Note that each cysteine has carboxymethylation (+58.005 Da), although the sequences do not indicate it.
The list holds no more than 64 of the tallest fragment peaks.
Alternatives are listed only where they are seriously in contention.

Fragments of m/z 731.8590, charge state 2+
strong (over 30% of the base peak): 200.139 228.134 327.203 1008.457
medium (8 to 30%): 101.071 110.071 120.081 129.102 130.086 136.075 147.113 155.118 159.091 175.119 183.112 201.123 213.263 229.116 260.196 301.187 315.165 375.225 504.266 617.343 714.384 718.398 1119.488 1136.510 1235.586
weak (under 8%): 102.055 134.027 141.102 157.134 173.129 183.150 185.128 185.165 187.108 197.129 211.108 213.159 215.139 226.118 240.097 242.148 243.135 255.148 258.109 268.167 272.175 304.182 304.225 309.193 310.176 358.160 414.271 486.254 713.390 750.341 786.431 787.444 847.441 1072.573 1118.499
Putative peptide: NLVQCETLEDLK, very strong, 99%
Modifications: only the fixed ones | Elemental formula: C61H103N15O24S | Theoretical neutral mass: 1461.7021 Da | Error: +0.9 ppm | Intensity explained: 63% | Bonds covered: 9 of 11 | Order not shown by the fragments: N1-L2, T7-L8
Ions assigned: y1 at 147.113, y2 at 260.196, y3 at 375.225, y4 at 504.266, y6 at 718.398, y7 at 847.441, y8 at 1008.457, y9 at 1136.510, y10 at 1235.586, b2 at 228.134, b3 at 327.203, y1-H2O at 129.102, y1-NH3 at 130.086, y4-H2O at 486.254, y9-H2O at 1118.499, y9-NH3 at 1119.488, b2-NH3 at 211.108, b3-H2O at 309.193, b3-NH3 at 310.176, a2 at 200.139, LV-CO internal at 185.165, TL-H2O internal at 197.129, DL-CO internal at 201.123, LV internal at 213.159, TL internal at 215.139, DL internal at 229.116, LE internal at 243.135, LED internal at 358.160, Imm-Q at 101.071, Imm-E at 102.055

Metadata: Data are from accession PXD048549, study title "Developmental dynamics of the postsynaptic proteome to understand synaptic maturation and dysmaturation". Organisms in this study: Callithrix jacchus and Mus musculus. Recorded for this sample: health: normal; time: adult; extract: postsynaptic density fraction. Proteins were digested with trypsin. MS/MS on Q Exactive HF-X, fragmentation by HCD.